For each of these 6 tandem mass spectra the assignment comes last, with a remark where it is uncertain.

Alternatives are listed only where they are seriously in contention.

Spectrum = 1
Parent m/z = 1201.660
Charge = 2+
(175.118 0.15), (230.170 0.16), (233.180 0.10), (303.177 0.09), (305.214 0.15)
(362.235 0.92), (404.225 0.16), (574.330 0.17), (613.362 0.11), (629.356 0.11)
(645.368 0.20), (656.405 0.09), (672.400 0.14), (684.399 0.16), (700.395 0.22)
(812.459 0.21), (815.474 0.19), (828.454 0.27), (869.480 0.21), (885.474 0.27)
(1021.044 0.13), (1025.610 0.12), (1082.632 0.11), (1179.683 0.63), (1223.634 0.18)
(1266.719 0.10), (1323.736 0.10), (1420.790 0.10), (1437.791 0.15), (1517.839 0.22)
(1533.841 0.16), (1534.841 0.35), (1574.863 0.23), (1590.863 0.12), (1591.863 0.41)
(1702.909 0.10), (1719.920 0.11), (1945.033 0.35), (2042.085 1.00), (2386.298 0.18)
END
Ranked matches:
1) [TMTpro]-GPP[Oxidation]GAQGPPGSPGPLGIAGLTGAR	65%
2) something else	35%
Observed mass: 2401.305 Da
Fragment ions: {"175.118": "y1", "303.177": "y3", "305.214": "whole tag", "362.235": "b1", "404.225": "y4", "574.330": "y6", "629.356": "b4", "645.368": "y7", "672.400": "a5", "700.395": "b5", "815.474": "y9", "828.454": "b6", "885.474": "b7", "1021.044": "y23++", "1025.610": "y11", "1082.632": "y12", "1179.683": "y13", "1223.634": "b11", "1266.719": "y14", "1323.736": "y15", "1420.790": "y16", "1517.839": "y17", "1574.863": "y18", "1702.909": "y19"}

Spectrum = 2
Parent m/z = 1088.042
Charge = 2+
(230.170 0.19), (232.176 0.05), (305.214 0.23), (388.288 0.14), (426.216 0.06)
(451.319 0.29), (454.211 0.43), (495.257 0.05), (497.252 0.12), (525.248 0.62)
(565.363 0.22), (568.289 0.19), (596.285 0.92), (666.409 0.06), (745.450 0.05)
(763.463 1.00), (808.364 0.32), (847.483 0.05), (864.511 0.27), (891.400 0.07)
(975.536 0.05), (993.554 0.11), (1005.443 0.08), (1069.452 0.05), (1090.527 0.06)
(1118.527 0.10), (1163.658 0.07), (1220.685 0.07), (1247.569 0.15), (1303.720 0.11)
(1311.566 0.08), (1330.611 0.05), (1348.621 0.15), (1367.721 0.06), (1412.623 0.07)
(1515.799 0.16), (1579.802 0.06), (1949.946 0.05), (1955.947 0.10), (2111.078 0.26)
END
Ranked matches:
1) [+304.2071]-C[+45.9877]AAPDM[+15.9949]GGLETPTNK[+304.2071]	90%
Observed mass: 2174.069 Da
Fragment ions: {"305.214": "whole tag", "426.216": "a1", "451.319": "y1", "454.211": "b1", "497.252": "a2", "525.248": "b2", "565.363": "y2", "568.289": "a3", "596.285": "b3", "666.409": "y3", "745.450": "y4-H2O", "763.463": "y4", "808.364": "b5", "847.483": "y5-NH3", "864.511": "y5", "891.400": "b6-CH4SO", "975.536": "y6-H2O", "993.554": "y6", "1005.443": "b8-CH4SO", "1069.452": "b8", "1118.527": "b9-CH4SO", "1163.658": "y8", "1220.685": "y9", "1247.569": "b10-CH4SO", "1303.720": "y10-CH4SO", "1311.566": "b10", "1348.621": "b11-CH4SO", "1367.721": "y10", "1412.623": "b11", "1515.799": "y12-CH4SO", "1579.802": "y12"}

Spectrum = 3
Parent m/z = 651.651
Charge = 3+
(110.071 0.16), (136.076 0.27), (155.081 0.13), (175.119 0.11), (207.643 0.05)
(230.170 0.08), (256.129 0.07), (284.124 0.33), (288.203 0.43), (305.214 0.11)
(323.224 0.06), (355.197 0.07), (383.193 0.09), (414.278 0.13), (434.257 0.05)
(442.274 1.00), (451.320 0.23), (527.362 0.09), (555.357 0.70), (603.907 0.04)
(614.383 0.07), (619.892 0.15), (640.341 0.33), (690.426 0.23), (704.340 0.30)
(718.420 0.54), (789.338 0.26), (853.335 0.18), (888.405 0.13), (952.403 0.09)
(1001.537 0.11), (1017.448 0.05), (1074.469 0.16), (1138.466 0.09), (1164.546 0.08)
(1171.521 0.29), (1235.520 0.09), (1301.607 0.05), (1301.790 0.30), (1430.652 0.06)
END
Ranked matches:
1) [+304.2071]-HLYPGEVC[+45.9877]P[+15.9949]GMDIR	70%
2) [+304.2071]-HLYPGEVC[+45.9877]PGM[+15.9949]DIR	20%
Observed mass: 1951.931 Da
Fragment ions, taking the likeliest candidate: {"110.071": "imm H", "136.076": "imm Y", "155.081": "internal PG", "175.119": "y1", "284.124": "internal PGE", "288.203": "y2", "305.214": "whole tag", "383.193": "internal PGEV", "414.278": "a1", "442.274": "b1", "527.362": "a2", "555.357": "b2", "690.426": "a3", "704.340": "y6", "718.420": "b3", "853.335": "y7", "952.403": "y8", "1001.537": "b6", "1138.466": "y10", "1235.520": "y11"}

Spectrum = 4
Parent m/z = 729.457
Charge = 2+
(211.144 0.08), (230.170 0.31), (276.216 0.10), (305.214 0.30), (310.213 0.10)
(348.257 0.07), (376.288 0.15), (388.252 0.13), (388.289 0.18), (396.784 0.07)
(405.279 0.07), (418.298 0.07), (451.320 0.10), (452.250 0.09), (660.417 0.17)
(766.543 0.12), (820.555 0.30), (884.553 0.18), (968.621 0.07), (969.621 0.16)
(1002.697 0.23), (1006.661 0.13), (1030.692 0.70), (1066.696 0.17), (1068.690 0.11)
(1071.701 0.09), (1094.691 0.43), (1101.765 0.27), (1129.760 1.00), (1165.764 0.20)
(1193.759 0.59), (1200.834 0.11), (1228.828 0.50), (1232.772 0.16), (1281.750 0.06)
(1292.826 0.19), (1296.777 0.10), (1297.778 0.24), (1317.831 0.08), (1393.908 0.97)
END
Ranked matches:
1) [TMTpro]-M[Oxidation]K[TMTpro]PLVVF	99%
PTMs: a TMTpro tag on the N-terminus, oxidation on M1 and a TMTpro tag on K2
Bonds covered: 5 of 6
Observed mass: 1456.899 Da
Fragment ions: {"305.214": "whole tag", "452.250": "b1", "820.555": "b2-CH4SO", "884.553": "b2", "1006.661": "y6", "1030.692": "b4-CH4SO", "1066.696": "a4", "1094.691": "b4", "1129.760": "b5-CH4SO", "1165.764": "a5", "1193.759": "b5", "1228.828": "b6-CH4SO", "1292.826": "b6"}

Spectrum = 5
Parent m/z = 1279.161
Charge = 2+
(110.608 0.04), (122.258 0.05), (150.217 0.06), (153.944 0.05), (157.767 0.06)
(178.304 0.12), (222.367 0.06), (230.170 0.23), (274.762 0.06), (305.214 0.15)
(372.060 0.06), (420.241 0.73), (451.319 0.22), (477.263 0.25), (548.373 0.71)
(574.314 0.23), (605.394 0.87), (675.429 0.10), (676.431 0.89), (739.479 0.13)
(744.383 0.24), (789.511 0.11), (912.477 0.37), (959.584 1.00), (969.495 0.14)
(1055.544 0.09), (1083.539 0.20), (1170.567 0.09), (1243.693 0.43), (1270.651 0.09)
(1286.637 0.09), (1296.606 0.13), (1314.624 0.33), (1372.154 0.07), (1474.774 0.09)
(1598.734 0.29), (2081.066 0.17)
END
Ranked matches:
1) [TMTpro]-DGPP[Oxidation]GPAGNSGSP[Oxidation]GNP[Oxidation]GIAGPK[TMTpro]	75%
2) something else	25%
Observed mass: 2556.307 Da
Fragment ions: {"305.214": "whole tag", "420.241": "b1", "451.319": "y1", "477.263": "b2", "548.373": "y2", "574.314": "b3", "605.394": "y3", "676.431": "y4", "744.383": "b5", "789.511": "y5", "912.477": "b7", "959.584": "y7", "969.495": "b8", "1055.544": "a9", "1083.539": "b9", "1170.567": "b10", "1243.693": "y10", "1270.651": "precursor-NH3++", "1296.606": "b12-H2O", "1314.624": "b12", "1474.774": "y13", "1598.734": "b15", "2081.066": "y20"}

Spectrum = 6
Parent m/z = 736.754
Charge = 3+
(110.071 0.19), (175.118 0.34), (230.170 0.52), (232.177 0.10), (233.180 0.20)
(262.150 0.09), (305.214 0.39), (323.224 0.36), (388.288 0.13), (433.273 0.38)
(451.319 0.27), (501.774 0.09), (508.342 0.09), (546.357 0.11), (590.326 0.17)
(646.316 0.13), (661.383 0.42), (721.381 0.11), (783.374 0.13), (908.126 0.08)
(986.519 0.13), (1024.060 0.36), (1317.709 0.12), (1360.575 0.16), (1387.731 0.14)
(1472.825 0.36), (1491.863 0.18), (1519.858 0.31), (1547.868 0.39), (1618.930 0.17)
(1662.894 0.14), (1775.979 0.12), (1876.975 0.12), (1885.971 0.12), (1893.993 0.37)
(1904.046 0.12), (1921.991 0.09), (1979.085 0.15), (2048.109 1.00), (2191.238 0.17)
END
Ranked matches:
1) [TMTpro]-QLDEK[TMTpro]D[Dehydrated]SLVSQLSR	55%
2) [TMTpro]-QLDEK[TMTpro]DS[Dehydrated]LVSQLSR	30%
3) something else	15%
Observed mass: 2207.240 Da
Fragment ions, taking the likeliest candidate: {"175.118": "y1", "262.150": "y2", "305.214": "whole tag", "433.273": "b1", "546.357": "b2", "590.326": "y5", "661.383": "b3", "986.519": "y9", "1491.863": "a8", "1519.858": "b8", "1547.868": "y11", "1618.930": "b9", "1662.894": "y12", "1775.979": "y13"}

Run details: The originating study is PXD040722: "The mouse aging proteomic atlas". Sampled organism(s): Mus musculus. Protease for the digest: trypsin. The peptides were measured on Orbitrap Fusion Lumos.